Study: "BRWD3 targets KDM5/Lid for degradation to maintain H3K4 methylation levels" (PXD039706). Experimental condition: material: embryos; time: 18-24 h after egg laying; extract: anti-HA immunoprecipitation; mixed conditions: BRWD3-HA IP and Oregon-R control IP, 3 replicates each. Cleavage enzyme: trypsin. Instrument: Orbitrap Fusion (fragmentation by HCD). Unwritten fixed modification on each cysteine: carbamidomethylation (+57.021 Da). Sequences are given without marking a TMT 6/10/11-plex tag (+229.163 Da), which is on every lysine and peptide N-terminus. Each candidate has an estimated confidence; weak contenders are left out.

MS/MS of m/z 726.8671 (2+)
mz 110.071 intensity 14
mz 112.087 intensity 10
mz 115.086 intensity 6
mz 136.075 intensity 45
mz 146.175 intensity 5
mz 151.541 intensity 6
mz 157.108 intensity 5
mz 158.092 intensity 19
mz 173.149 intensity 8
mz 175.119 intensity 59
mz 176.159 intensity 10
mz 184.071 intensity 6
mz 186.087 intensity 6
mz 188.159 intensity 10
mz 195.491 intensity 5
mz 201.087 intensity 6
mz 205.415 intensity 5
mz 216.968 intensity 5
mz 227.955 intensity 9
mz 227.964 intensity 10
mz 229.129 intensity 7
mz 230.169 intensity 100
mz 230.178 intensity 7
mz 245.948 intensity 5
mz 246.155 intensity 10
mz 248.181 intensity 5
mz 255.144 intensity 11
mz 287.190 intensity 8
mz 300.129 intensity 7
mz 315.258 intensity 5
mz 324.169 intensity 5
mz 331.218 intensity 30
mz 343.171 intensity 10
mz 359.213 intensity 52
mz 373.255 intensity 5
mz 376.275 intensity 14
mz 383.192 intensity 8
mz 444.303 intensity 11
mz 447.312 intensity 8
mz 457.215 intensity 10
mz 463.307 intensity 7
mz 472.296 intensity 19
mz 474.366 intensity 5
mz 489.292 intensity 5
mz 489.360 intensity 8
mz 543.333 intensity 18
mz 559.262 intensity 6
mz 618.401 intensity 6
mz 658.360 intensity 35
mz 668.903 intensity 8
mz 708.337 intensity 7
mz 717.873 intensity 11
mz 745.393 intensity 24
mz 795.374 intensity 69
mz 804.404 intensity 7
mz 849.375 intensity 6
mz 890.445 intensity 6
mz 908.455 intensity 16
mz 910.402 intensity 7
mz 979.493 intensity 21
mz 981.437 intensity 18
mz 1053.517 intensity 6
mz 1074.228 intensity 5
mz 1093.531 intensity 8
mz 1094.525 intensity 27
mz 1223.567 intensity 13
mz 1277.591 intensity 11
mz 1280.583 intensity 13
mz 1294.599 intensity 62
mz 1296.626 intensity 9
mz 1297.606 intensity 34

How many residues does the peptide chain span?
11 residues long.

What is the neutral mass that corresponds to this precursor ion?
(m/z − 1.00728) × 2 = 1451.720 Da.

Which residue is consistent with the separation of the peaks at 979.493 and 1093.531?
The gap is 114.038, which matches asparagine (N), residue mass 114.043.

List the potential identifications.
- EIADSYANNAR	0.99

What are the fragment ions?
230.169 is cleaved tag, 795.374 is y7, 175.119 is y1, 359.213 is b1, 136.075 is Y immonium, 658.360 is b4, 331.218 is a1, 1094.525 is y10, 745.393 is b5, 979.493 is b7, 472.296 is b2, 158.092 is y1-NH3, 543.333 is b3, 981.437 is y9, 908.455 is b6, 444.303 is a2, 112.087 is R-NH3 immonium, 343.171 is y3-NH3, 457.215 is y4-NH3, 246.155 is y2, 1093.531 is b8, 708.337 is y6, 910.402 is y8, 300.129 is int. ANN, 229.129 is y2-NH3, 186.087 is int. AN, 890.445 is b6-H2O, 157.108 is y1-H2O

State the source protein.
STING ER exit protein (Steep1, Q9V412), residues 198 to 208.

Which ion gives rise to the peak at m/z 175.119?
The annotation at m/z 175.119 is y1, which stands for the last residue (R), charge 1+.

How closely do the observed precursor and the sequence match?
The theoretical m/z is 726.8677, which gives an error of -0.8 ppm.

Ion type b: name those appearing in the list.
b1, b2, b3, b4, b5, b6, b7 and b8.